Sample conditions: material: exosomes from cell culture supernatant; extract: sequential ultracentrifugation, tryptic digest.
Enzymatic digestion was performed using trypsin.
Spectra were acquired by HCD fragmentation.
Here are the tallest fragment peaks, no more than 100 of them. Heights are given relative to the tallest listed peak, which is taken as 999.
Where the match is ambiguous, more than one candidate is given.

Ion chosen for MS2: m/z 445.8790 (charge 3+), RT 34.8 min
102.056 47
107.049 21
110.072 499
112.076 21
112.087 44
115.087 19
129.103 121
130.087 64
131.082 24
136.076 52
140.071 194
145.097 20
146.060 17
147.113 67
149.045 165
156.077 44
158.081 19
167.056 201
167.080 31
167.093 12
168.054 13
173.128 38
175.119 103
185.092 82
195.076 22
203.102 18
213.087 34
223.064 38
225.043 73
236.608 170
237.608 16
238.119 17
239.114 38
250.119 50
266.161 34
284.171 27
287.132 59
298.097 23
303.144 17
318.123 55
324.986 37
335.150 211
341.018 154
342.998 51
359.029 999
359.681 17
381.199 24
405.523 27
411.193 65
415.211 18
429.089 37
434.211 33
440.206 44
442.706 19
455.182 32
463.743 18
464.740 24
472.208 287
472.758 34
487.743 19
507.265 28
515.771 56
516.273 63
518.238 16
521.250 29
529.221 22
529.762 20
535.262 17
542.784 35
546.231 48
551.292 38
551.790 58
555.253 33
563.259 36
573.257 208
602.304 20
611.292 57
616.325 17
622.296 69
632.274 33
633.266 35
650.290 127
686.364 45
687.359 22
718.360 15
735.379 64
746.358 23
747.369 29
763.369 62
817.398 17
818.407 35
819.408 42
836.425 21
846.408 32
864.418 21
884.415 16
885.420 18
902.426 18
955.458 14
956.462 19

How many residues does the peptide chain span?
The peptide is 10 residues long.

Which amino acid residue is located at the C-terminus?
Arginine (R).

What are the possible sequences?
NYRESLTHC[Carbamidomethyl]R
Conf.: very strong, 99%

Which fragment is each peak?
[(102.056, "imm. E"), (110.072, "imm. H"), (112.087, "imm. R-NH3"), (136.076, "imm. Y"), (175.119, "y1"), (236.608, "y3++"), (250.119, "a2"), (287.132, "y4++"), (318.123, "y2-NH3"), (335.150, "y2"), (434.211, "b3"), (440.206, "p-NH3+++"), (442.706, "y7-H2O++"), (455.182, "y3-NH3"), (472.208, "y3"), (521.250, "y8-NH3++"), (529.762, "y8++"), (535.262, "a4"), (546.231, "b4-NH3"), (563.259, "b4"), (573.257, "y4"), (611.292, "y9++"), (622.296, "a5"), (632.274, "b5-H2O"), (633.266, "b5-NH3"), (650.290, "b5"), (735.379, "a6"), (763.369, "b6"), (836.425, "a7"), (846.408, "b7-H2O"), (864.418, "b7")]